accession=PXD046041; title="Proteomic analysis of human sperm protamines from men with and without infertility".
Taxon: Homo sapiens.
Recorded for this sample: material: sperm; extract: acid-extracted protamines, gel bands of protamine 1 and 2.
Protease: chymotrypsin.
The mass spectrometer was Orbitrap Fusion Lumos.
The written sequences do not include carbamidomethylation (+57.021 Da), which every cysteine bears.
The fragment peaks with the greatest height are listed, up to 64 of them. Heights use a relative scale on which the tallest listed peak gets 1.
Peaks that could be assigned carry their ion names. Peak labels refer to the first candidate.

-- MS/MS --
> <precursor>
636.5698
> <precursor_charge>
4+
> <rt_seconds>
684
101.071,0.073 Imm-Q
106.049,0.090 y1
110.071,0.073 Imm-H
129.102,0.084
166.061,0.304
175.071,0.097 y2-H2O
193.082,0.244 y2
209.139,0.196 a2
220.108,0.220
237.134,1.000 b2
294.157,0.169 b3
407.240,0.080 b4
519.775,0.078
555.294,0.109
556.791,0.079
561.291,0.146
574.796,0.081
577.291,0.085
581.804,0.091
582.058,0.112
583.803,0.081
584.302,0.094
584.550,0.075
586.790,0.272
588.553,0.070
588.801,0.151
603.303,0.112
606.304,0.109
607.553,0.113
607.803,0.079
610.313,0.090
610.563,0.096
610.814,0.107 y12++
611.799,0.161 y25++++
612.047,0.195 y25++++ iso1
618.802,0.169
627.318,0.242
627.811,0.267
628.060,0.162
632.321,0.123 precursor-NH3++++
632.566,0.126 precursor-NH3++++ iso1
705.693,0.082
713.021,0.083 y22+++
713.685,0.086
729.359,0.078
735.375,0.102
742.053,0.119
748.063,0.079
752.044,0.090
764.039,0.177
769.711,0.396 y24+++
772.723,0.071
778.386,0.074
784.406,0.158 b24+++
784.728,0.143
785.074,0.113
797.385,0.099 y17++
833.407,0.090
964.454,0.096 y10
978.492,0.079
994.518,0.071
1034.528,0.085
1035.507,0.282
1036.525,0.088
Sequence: VHGLSKEQASASGAQKGRTQGGSQSS (very likely)
Chemical formula: C101H171N37O40 | Monoisotopic mass: 2542.2484 Da | Error: +0.7 ppm | Intensity explained: 39% | Source protein: Semenogelin-2 (SEMG2, Q02383) | Taxon: Homo sapiens | Cleavage: one end was not made by the enzyme | Order not fixed by the main ion series: S5-A9, S10-A14, Q15-K16, G17-Q24